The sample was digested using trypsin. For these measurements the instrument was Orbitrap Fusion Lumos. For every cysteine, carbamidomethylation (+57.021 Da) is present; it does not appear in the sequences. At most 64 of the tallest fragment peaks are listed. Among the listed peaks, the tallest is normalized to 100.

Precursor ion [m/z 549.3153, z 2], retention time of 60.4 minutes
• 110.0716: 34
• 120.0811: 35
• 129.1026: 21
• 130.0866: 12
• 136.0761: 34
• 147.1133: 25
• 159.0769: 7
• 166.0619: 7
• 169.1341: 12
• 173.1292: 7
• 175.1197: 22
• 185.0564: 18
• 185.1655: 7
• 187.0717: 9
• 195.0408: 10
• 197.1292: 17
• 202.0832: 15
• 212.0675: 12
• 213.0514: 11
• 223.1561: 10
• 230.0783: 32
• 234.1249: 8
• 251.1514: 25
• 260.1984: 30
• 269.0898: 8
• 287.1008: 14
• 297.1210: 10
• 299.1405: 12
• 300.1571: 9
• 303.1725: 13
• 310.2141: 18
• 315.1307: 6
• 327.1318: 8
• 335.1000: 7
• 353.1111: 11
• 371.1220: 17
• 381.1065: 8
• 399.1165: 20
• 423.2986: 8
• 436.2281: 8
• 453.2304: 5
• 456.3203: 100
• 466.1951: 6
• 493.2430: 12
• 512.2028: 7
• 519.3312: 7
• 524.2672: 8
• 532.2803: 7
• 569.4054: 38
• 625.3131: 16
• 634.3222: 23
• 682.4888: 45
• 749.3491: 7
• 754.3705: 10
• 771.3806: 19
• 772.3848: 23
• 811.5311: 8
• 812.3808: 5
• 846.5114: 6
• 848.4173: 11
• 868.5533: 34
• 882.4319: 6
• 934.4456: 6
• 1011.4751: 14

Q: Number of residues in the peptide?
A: 10 amino acid residues.

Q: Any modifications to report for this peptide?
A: None.

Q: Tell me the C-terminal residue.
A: Lysine, K.

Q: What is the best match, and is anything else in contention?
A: DNGELLPVLK (near certain)

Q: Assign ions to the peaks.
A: y1-H2O at 129.10; y1-NH3 at 130.09; y1 at 147.11; internal-GE-CO at 159.08; internal-PV-CO at 169.13; internal-GE at 187.07; internal-PV at 197.13; a2 at 202.08; b2-H2O at 212.07; b2-NH3 at 213.05; b2 at 230.08; y2 at 260.20; b3-H2O at 269.09; b3 at 287.10; internal-GEL at 300.16; internal-LPV at 310.21; b4-NH3 at 399.12; internal-LLPV at 423.30; y4 at 456.32; b5-NH3 at 512.20; y5 at 569.41; y6 at 682.49; y7 at 811.53; y8 at 868.55

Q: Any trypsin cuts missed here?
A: Zero missed sites.